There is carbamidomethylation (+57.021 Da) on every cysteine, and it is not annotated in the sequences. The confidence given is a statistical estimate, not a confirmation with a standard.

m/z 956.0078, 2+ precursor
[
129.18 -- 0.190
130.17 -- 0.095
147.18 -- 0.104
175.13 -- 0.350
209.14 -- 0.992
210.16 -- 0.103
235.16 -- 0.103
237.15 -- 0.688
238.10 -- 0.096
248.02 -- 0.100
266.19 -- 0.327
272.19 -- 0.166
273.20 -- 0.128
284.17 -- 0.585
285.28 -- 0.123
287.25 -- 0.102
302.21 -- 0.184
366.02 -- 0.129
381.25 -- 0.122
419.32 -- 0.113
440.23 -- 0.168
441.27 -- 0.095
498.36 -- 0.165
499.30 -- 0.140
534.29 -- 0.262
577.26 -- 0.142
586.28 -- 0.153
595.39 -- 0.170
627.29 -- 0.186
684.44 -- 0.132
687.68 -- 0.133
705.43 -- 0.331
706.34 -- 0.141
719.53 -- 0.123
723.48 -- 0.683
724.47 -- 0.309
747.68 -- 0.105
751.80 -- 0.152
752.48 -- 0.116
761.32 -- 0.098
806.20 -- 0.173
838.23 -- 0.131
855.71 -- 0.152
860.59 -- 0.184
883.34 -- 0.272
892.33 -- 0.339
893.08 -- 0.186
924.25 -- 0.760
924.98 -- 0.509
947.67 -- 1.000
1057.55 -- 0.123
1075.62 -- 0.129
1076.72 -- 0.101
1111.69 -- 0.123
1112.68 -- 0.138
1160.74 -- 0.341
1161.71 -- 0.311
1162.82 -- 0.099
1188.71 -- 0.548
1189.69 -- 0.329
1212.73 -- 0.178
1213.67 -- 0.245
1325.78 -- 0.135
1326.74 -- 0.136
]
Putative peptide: FRDDKVVQSIPGGIDHK
Confidence in the match: 0.99
Modified residues: none; Theoretical neutral mass: 1910.0010 Da; Error: +0.0 ppm; Matched intensity: 33%; Bond coverage: 8 of 16; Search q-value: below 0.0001; Observed mass: 1910.001 Da; Residues whose order the peaks leave open: F1-D3, K5-V6, Q8-S9, P11-D15
Fragment annotation: y1-H2O (129.18) | y1 (147.18) | y2-H2O (266.19) | y2 (284.17) | b2-NH3 (287.25) | y3-H2O (381.25) | b3 (419.32) | b4 (534.29) | y7-H2O (705.43) | y7-H2O M+1 (706.34) | y7 (723.48) | y7 M+1 (724.47) | b6 (761.32) | b7 (860.59) | b9-H2O (1057.55) | b9 (1075.62) | b9 M+1 (1076.72) | b10 (1188.71) | b10 M+1 (1189.69) | b12-NH3 (1325.78) | b12-NH3 M+1 (1326.74)

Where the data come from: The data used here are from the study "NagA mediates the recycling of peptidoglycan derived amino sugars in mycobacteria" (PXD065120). The sample comes from Mycolicibacterium smegmatis. Sample conditions: material: whole cells; medium: Middlebrook 7H9; time: mid-exponential phase (OD600 0.8); genotype: wild type. Protein cleavage by trypsin. Instrument | Orbitrap Fusion. The fragment scans are low resolution (about ±0.5 m/z).